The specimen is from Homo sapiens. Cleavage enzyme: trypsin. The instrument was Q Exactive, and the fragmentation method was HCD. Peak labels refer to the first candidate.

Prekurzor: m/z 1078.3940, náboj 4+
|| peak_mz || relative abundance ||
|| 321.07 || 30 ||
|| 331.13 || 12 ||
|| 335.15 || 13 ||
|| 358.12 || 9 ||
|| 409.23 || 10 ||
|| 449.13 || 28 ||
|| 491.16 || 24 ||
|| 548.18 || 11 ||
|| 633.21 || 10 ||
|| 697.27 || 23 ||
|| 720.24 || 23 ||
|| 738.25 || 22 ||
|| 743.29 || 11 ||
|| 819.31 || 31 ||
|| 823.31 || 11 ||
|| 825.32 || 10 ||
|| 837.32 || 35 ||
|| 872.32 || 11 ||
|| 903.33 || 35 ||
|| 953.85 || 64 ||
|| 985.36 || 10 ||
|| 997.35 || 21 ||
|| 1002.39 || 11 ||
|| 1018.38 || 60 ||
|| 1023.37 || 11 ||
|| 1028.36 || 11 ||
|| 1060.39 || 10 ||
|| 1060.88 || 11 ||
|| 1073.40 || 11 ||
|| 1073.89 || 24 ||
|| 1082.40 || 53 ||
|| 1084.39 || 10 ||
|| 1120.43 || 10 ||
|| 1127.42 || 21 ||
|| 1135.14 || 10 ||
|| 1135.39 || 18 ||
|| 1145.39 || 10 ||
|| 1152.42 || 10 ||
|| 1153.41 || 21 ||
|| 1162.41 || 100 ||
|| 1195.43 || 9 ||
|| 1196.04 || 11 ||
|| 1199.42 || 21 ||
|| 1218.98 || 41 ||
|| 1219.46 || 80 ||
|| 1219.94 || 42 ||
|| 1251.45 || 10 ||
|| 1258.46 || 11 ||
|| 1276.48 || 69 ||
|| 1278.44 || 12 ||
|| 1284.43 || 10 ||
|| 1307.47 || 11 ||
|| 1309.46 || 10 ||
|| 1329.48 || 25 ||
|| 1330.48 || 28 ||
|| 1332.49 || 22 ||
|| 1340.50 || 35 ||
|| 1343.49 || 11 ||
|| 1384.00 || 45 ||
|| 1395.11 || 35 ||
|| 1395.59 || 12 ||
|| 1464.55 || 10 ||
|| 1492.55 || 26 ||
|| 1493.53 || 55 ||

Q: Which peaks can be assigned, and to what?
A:
y2 335.15
y5 697.27
y6 825.32
y7 985.36
y8 1145.39
y10 1329.48
y11^2 743.29
y12^2 823.31
y13^2 903.33
y14^2 953.85
y15^2 1018.38
y16^2 1082.40
y17^2 1162.41
y18^2 1218.98
y19^2 1276.48
y20^2 1340.50
y21^2 1384.00
y23^2 1492.55
b7 738.25
b8 837.32
b9 997.35
b10 1084.39
b11 1199.42
y16-H2O^2 1073.40
y17-H2O^2 1153.41
b6-H2O 633.21
b7-H2O 720.24
b8-H2O 819.31
b12-H2O 1309.46
precursor-H2O^4 1073.89
internal-C[+57.0215]C[+57.0215] 321.07
internal-SDQ 331.13
internal-C[+57.0215]C[+57.0215]Q 449.13
internal-C[+57.0215]SDQ 491.16
y10+i 1330.48

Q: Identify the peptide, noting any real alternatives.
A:
1. VSSC[+57.0215]C[+57.0215]GSVC[+57.0215]SDQGC[+57.0215]SQDLC[+57.0215]QETC[+57.0215]C[+57.0215]RPSC[+57.0215]C[+57.0215]QTTC[+57.0215]C[+57.0215]R (confident, 99%)

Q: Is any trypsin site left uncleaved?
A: It has none.

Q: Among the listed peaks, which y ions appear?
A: y2, y5, y6, y7, y8, y10, y11, y12, y13, y14, y15, y16, y17, y18, y19, y20, y21 and y23.

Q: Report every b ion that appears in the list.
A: b7, b8, b9, b10 and b11.

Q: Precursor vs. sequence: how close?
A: The m/z should be 1078.3904 in theory, so the error is +3.3 ppm.